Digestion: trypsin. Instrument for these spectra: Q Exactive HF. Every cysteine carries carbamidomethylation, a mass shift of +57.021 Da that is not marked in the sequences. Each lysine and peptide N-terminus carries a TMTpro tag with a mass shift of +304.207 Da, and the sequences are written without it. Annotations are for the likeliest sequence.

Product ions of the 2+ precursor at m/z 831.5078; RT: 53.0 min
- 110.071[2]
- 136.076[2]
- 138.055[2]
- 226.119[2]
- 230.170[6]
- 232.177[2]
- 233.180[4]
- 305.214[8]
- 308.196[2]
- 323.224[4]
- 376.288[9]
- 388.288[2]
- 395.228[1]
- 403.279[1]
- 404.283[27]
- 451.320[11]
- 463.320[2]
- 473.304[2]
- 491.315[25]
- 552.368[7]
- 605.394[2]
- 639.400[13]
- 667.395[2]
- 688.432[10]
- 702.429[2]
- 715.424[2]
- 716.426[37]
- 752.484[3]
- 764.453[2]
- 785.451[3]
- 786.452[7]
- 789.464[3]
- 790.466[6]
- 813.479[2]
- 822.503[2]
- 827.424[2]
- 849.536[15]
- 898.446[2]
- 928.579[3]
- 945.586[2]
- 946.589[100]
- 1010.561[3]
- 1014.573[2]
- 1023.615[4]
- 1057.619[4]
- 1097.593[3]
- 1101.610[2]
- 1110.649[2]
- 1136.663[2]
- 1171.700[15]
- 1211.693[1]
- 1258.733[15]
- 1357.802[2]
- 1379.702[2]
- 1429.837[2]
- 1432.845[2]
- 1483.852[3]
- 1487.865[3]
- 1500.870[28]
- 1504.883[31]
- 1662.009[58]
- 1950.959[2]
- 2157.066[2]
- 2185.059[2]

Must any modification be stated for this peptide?
No, none to report.

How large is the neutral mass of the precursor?
(m/z − 1.00728) × 2 = 1661.001 Da.

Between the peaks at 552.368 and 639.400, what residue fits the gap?
Delta = 87.032; match: serine (S) (residue mass 87.032).

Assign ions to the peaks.
451.320 [y1 +K], 552.368 [y2 +T], 639.400 [y3 +S], 752.484 [y4 +L], 849.536 [y5 +P], 946.589 [y6 +P], 1171.700 [y8 +PQ], 1258.733 [y9 +S], 404.283 [b1 +V], 491.315 [b2 +S], 716.426 [b4 +PQ], 813.479 [b5 +P], 1023.615 [b7 +PL], 1110.649 [b8 +S], 1211.693 [b9 +T], 928.579 [y6-H2O], 1057.619 [y7-NH3], 473.304 [b2-H2O], 376.288 [a1], 463.320 [a2], 688.432 [a4], 822.503 [precursor-H2O^2], 1662.009 [precursor], 226.119 [internal-PQ], 308.196 [internal-PPL], 395.228 [internal-PPLS], 305.214 [tag ion]

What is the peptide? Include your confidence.
VSPQPPLSTK
Confidence: 99%
Close rivals: -

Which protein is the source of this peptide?
Protein bassoon (Bsn, O88778), residues 299 to 308.

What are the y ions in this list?
y1, y2, y3, y4, y5, y6, y8 and y9.

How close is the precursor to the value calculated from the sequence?
Theoretical m/z 831.5077; mass error +0.1 ppm.